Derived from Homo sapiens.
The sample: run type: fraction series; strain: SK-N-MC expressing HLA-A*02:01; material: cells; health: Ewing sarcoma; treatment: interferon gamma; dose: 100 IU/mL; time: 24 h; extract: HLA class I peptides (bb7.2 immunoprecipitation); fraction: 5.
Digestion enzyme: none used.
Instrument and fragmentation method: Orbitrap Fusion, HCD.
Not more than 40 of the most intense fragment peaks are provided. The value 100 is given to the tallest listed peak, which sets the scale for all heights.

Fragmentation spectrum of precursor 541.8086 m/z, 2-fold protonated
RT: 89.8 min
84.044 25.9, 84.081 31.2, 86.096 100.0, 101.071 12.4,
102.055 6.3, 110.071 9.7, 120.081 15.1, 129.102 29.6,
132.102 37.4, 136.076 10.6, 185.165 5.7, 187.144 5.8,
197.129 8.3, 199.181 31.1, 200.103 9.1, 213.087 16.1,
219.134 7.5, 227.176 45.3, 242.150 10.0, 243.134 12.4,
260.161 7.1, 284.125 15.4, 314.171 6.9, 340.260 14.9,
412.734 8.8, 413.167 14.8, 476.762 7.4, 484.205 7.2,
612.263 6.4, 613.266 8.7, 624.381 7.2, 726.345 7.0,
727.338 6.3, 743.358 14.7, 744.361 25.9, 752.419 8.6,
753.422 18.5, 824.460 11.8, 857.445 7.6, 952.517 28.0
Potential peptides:
1) LLLPDAEAQL - 0.95
Chemical formula: C49H83N11O16
Mass error: +0.7 ppm
Bonds covered: 5 of 9
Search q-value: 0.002
Order not fixed by the main ion series: P4-E7
Annotation: 84.044: immonium E-H2O | 86.096: immonium L/I | 101.071: immonium Q | 102.055: immonium E | 132.102: y1 | 199.181: a2 | 200.103: int(AQ) | 213.087: int(PD) | 227.176: b2 | 242.150: y2-H2O | 243.134: y2-NH3 | 260.161: y2 | 284.125: int(PDA) | 314.171: y3-NH3 | 340.260: b3 | 413.167: int(PDAE) | 484.205: int(PDAEA) | 612.263: int(PDAEAQ) | 743.358: y7 | 752.419: b7